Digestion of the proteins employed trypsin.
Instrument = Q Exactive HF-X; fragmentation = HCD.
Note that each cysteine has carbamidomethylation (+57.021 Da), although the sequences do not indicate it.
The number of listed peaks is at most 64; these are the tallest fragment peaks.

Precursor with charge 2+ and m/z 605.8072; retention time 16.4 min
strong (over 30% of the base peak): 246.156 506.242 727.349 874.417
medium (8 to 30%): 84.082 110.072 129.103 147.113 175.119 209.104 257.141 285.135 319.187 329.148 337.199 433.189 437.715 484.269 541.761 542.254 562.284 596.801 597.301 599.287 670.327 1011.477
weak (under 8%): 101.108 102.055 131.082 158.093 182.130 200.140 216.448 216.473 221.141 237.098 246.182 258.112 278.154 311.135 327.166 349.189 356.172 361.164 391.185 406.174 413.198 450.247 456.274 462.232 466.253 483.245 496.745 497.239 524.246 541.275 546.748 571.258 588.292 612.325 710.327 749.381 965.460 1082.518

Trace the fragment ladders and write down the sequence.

Taking the precursor at m/z 605.8072 with its charge of 2+, we get a neutral mass of 1209.600 Da.

y ladder, read from the C-terminal end, beginning with water plus a proton (19.018):
y1 175.119: +156.101 = R
y2 246.156: +71.037 = A
y4 462.232: +216.076 = a gap consistent with D + T, or E + S
y5 599.287: +137.055 = H
y6 670.327: +71.040 = A
y7 727.349: +57.022 = G
y8 874.417: +147.068 = F
y9 1011.477: +137.060 = H
y10 1082.518: +71.041 = A
From the final y ion to the full peptide (MH+): 128.09 = K

From the N-terminus, the b series, with one proton (1.007) as its origin:
b2 200.140: +199.133 = a gap consistent with A + K
b3 337.199: +137.059 = H
b4 484.269: +147.070 = F
b? 612.325: +128.056 = a gap consistent with Q, or A + G
b? 749.381: +137.056 = H
b? 965.460: +216.079 = a gap consistent with D + T, or E + S
From the last b ion up to MH+ less water: 227.14 = a gap consistent with A + R, or L/I + N, or Q + V

Partial sequence: KAHFGAH[gap 216.079]AR.

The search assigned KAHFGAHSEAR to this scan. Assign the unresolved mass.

- SE: calculated 216.075, observed 216.079
Calculated mass 1209.600 Da; observed 1209.600 Da.

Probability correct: 99%
Interpreted peaks:
84.082	immonium K-NH3
101.108	a1
102.055	immonium E
110.072	immonium H
158.093	y1-NH3
175.119	y1
182.130	b2-H2O
200.140	b2
209.104	internal AH
246.156	y2
257.141	internal HF-CO
285.135	internal HF
319.187	b3-H2O
337.199	b3
356.172	internal AHF
437.715	y8++
456.274	a4
462.232	y4
466.253	b4-H2O
484.269	b4
497.239	y9-H2O++
506.242	y9++
541.761	y10++
596.801	p-H2O++
597.301	p-NH3++
599.287	y5
612.325	b6
670.327	y6
710.327	y7-NH3
727.349	y7
749.381	b7
874.417	y8
965.460	b9
1011.477	y9
1082.518	y10